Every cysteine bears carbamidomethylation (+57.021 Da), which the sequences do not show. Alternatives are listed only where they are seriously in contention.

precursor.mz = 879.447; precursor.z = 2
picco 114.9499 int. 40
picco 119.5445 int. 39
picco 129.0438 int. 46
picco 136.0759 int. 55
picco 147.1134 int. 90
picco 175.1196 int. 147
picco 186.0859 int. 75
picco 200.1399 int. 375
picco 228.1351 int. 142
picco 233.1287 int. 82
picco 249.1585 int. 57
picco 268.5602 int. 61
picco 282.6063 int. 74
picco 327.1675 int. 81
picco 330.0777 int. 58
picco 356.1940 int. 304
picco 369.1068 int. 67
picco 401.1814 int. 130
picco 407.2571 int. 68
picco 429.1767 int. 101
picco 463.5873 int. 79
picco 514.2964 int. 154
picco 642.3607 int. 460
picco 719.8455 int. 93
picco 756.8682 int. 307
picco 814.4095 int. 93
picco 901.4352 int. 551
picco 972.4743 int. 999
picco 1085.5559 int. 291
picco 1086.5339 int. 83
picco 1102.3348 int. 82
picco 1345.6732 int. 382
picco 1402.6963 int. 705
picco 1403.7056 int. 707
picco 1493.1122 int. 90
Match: NLQGPYLASGDQPLER, firm
Elemental formula: C76H120N22O26; Calculated mass: 1756.8744 Da; Matched intensity: 80%; Backbone bonds with an ion: 10 of 15; Protein: Voltage-dependent L-type calcium channel subunit beta-1 (CACNB1, Q02641); Position in protein: 442-457; Residues whose order the peaks leave open: N1-L2, P5-Y6, G10-D11, P13-E15
Ions assigned: [(175.12, "y1"), (514.30, "y4"), (642.36, "y5"), (814.41, "y7"), (901.44, "y8"), (972.47, "y9"), (1085.56, "y10"), (1345.67, "y12"), (1402.70, "y13"), (228.14, "b2"), (356.19, "b3"), (756.87, "y14-H2O²⁺"), (200.14, "a2"), (186.09, "int. QG"), (136.08, "Y immonium"), (1403.71, "y13 M+1")]

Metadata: Sample organism: Homo sapiens. Fragmentation | HCD.